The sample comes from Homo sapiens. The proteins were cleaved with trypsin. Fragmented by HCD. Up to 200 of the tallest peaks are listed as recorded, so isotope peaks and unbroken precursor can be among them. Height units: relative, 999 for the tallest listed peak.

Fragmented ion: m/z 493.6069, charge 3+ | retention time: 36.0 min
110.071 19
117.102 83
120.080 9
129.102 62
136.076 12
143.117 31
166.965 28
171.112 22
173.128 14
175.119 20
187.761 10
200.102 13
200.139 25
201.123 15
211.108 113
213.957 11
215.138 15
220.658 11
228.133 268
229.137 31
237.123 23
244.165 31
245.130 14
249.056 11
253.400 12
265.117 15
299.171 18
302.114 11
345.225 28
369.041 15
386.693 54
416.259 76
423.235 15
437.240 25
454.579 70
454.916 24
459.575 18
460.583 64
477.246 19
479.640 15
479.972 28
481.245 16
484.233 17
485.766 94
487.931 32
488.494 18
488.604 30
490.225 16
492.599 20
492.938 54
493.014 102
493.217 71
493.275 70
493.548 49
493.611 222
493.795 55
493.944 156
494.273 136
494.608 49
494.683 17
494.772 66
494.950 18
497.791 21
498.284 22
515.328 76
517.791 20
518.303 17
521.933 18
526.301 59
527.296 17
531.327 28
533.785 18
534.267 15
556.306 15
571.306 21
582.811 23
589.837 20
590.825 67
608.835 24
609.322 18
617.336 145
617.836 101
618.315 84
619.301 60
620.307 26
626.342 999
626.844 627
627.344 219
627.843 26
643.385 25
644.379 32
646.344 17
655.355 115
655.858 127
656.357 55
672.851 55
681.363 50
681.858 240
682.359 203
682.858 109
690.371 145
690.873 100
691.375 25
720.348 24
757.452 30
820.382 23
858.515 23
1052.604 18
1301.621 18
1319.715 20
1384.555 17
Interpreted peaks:
110.071: Imm-H
143.117: internal VA-CO
171.112: internal VA
175.119: y1
200.102: internal QA
200.139: a2
211.108: b2-NH3
215.138: internal TL
228.133: b2
229.137: b2 iso1
299.171: b3
345.225: y3
416.259: y4
460.583: y13+++
487.931: prec-NH3+++
498.284: y9++
515.328: y5
517.791: y10-H2O++
590.825: y11++
617.336: y12-H2O++
617.836: y12-H2O++ iso1
626.342: y12++
626.844: y12++ iso1
627.344: y12++ iso2
627.843: y12++ iso3
644.379: y6
681.363: y13-H2O++
681.858: y13-NH3++
682.359: y13-NH3++ iso1
682.858: y13-NH3++ iso2
690.371: y13++
690.873: y13++ iso1
691.375: y13++ iso2
757.452: y7
Peptide: VQAQGHTLQ[Deamidated]VAGLR
Confidence: 70%
Alternative assignments: VQAQ[Deamidated]GHTLQVAGLR (30%)
The fragments leave the site open.
Observed mass: 1477.799 Da